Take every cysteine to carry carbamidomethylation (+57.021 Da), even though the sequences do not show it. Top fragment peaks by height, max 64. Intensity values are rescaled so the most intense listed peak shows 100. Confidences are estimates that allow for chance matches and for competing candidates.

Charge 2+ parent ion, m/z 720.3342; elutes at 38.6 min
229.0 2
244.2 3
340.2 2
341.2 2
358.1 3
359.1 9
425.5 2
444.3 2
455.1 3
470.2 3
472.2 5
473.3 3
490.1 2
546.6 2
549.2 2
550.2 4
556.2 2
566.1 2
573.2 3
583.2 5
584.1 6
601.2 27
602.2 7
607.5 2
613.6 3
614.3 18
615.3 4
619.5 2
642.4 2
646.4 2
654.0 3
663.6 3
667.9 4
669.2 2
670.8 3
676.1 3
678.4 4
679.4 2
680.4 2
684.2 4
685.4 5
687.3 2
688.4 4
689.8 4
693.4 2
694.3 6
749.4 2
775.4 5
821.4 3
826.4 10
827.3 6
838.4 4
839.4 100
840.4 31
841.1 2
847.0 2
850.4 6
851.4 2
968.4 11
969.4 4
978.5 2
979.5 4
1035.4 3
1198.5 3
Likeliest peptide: DQDLEPGAPSM(ox)GAK(+8) - 90%
PTMs: oxidation on M11 and a heavy SILAC label on K14 | Formula: C52[13C]6H94N14[15N]2O24S | Calculated monoisotopic mass: 1438.6490 Da | Precursor error: +3.4 ppm | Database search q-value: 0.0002 | Protein: Bifunctional glutamate/proline--tRNA ligase (EPRS1, P07814) | Protein's organism: Homo sapiens | Observed mass: 1438.654 Da
Assignments: 244.2 [b2] | 341.2 [b3-H2O] | 359.1 [b3] | 444.3 [a4] | 455.1 [b4-NH3] | 472.2 [b4] | 573.2 [a5] | 583.2 [b5-H2O] | 584.1 [b5-NH3] | 601.2 [b5] | 602.2 [b5 13C] | 614.3 [y6] | 615.3 [y6 13C] | 680.4 [b6-H2O] | 685.4 [y7] | 821.4 [y9-H2O] | 826.4 [b8] | 827.3 [b8 13C] | 839.4 [y9] | 840.4 [y9 13C] | 968.4 [y10] | 969.4 [y10 13C]

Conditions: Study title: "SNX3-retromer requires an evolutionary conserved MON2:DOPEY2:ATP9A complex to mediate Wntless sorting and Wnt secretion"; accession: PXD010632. This one is from Homo sapiens. Conditions of this sample: strain: RPE-1; material: cell lysate; extract: GFP nanotrap immunoprecipitation; silac channels: GFP (light), GFP-SNX3 (medium), GFP-SNX12 (heavy). Enzyme used for proteolysis: trypsin. Peptides were fragmented with CID and the spectra were recorded on LTQ Orbitrap Velos. Fragment tolerance: 0.5 m/z.